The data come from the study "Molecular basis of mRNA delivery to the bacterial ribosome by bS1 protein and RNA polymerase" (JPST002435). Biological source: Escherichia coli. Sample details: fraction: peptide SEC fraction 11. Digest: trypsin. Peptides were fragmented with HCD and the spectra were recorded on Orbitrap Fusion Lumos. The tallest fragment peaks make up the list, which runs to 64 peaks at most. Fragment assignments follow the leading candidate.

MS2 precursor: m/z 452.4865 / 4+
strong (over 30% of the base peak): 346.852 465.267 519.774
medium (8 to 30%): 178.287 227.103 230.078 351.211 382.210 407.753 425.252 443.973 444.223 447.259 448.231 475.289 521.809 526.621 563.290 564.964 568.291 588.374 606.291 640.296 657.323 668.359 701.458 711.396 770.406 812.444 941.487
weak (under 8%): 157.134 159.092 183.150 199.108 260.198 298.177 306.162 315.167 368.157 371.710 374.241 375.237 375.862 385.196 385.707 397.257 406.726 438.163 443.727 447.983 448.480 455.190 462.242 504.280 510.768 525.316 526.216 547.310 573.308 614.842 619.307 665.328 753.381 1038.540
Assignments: 260.20 -> y2 +LK, 397.26 -> y3 +H, 525.32 -> y4 +Q, 711.40 -> y5 +W, 812.44 -> y6 +T, 406.73 -> y6(2+), 941.49 -> y7 +E, 1038.54 -> y8 +P, 519.77 -> y8(2+), 346.85 -> y8(3+), 563.29 -> y9(2+) +S, 375.86 -> y9(3+), 668.36 -> y11(2+) +PL, 526.62 -> y13(3+) +NK, 564.96 -> y14(3+) +D, 230.08 -> b2 +ND, 385.20 -> b7(2+), 462.24 -> y7-18(2+), 510.77 -> y8-18(2+), 455.19 -> b4-17, 665.33 -> b6-17, 447.98 -> precursor-18(4+), 448.23 -> precursor-17(4+), 199.11 -> internal PE-28, 227.10 -> internal PE, 298.18 -> internal PLS, 159.09 -> Imm-W, 448.48 -> precursor-17(4+) M+1
Peptide call: NDNKPLSPETWQHLK
Reliability: 0.99
Modifications: none
Elemental formula: C80H123N23O25
Share of listed intensity explained: 52%
Cleavages seen: 11 of 14
Protein match: Phosphoenolpyruvate carboxykinase (ATP) (pckA, Q8X733)
Protein positions: 92-106
Residues whose order the peaks leave open: N3-K4, P5-L6, L14-K15